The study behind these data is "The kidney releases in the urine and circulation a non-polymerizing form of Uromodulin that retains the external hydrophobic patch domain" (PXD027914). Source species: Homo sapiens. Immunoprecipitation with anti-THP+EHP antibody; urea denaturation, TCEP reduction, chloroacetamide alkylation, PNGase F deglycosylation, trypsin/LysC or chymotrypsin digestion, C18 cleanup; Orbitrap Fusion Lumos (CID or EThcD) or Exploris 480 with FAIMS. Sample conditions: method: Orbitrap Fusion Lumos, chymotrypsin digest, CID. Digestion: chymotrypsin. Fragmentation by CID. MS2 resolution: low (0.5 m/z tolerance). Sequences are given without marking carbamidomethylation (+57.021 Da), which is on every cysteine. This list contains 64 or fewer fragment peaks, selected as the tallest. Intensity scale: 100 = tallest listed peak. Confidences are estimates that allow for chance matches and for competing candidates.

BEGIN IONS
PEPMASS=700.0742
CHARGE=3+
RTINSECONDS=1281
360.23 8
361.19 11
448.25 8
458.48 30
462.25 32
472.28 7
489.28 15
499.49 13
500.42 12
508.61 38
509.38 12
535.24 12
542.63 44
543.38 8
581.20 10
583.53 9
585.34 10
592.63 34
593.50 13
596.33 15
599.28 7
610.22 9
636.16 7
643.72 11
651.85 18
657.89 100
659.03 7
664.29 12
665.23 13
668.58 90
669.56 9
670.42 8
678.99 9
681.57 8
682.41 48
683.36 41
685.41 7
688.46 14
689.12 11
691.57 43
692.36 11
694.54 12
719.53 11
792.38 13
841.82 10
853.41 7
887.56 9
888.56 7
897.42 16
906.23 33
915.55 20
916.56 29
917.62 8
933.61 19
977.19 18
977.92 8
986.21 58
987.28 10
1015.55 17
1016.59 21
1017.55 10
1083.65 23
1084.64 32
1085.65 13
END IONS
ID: KCKVSNKGLPAPIEKTISK [0.90]
Mass error: +1.3 ppm; Cleavages seen: 7 of 18; Protein match: Immunoglobulin heavy constant gamma 2 (IGHG2, P01859); Protein positions: 199-217; Organism: Homo sapiens; Peptide ends: one end was not made by the enzyme; Order not fixed by the main ion series: K1-K3, S5-N6, K7-G8, P10-A11, P12-K15, T16-K19
What each peak is:
ion	m/z
y_4	448.25
y_8	915.55
y_8++	458.48
y_10	1083.65
y_10++	542.63
y_11++	599.28
y_13++	691.57
y_15++	792.38
y_16++	841.82
b_9	1015.55
b_11++	592.63
b_5-H2O	585.34
b_11-H2O++	583.53
b_9-H2O++ or y_14+++	499.49
b_9++ or b_14+++	508.61
b_13-H2O++ or y_6-NH3	688.46